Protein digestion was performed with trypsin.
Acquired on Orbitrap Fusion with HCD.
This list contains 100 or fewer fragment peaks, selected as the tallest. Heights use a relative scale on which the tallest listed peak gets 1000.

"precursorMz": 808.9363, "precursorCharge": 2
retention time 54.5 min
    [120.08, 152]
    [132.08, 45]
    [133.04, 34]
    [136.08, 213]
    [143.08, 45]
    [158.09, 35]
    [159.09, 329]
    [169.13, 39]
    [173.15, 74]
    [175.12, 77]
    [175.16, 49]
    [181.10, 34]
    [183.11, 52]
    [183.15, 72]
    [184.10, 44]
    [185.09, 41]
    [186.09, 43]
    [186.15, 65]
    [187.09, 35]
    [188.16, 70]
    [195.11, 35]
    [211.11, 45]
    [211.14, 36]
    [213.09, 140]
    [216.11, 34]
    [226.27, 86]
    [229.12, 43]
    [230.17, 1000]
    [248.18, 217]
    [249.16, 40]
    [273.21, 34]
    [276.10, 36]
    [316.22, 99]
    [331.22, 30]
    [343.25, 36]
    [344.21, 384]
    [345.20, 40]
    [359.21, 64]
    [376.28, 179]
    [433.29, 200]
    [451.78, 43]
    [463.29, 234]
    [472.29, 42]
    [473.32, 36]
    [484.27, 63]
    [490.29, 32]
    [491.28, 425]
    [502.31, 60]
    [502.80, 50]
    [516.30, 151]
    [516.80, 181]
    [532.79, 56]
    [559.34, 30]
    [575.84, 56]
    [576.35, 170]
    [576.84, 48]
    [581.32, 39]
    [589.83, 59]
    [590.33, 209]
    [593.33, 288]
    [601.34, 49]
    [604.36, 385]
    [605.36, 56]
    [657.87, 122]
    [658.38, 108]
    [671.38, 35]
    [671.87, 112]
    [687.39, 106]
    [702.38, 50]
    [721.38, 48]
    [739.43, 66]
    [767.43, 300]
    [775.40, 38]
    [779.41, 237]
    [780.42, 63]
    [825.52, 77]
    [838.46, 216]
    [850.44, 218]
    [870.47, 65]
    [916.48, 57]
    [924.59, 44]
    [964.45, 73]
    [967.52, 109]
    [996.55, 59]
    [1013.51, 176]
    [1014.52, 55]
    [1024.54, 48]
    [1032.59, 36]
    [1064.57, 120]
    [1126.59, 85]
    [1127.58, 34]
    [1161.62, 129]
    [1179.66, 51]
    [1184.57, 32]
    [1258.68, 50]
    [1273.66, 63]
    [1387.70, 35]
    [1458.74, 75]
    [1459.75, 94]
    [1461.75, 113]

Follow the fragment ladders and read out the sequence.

Precursor neutral mass is 1615.858 Da (m/z 808.9363, charge state 2+).

From the C-terminus, the y series, with water plus one proton (19.018) as its origin:
y1 376.28: +357.26 = K(+229.16)
y2 433.29: +57.01 = G
y3 593.33: +160.04 = C(+57.02)
y4 779.41: +186.08 = W
y5 850.44: +71.03 = A
y6 1013.51: +163.07 = Y
y7 1126.59: +113.08 = L/I
y8 1273.66: +147.07 = F
From the end of the y ladder to the whole peptide (MH+): 343.21 = N with the terminal +229.16

b ions read from the N-terminal end; the starting point is a proton (1.007):
b1 344.21: +343.20 = N with the terminal +229.16
b2 491.28: +147.07 = F
b3 604.36: +113.08 = L/I
b4 767.43: +163.07 = Y
b5 838.46: +71.03 = A
b6 1024.54: +186.08 = W
b7 1184.57: +160.03 = C(+57.02)
From: last b ion; to: whole peptide (MH+ - H2O); difference: 414.28 = a gap consistent with G + K(+229.16)

The peptide matched here is [TMT6plex]-NFLYAWC[Carbamidomethyl]GK[TMT6plex]; its mass is calculated as 1615.859 Da. These steps cannot tell L from I.

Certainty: secure
Peak identities: {"230.17": "intact tag", "491.28": "b2", "604.36": "b3", "344.21": "b1", "159.09": "imm. W", "767.43": "b4", "593.33": "y3", "779.41": "y4", "463.29": "a2", "850.44": "y5", "838.46": "b5", "136.08": "imm. Y", "433.29": "y2", "376.28": "y1", "1013.51": "y6", "120.08": "imm. F", "316.22": "a1", "1126.59": "y7", "739.43": "a4", "1273.66": "y8", "996.55": "a6", "1024.54": "b6", "133.04": "imm. C(cam)", "1184.57": "b7"}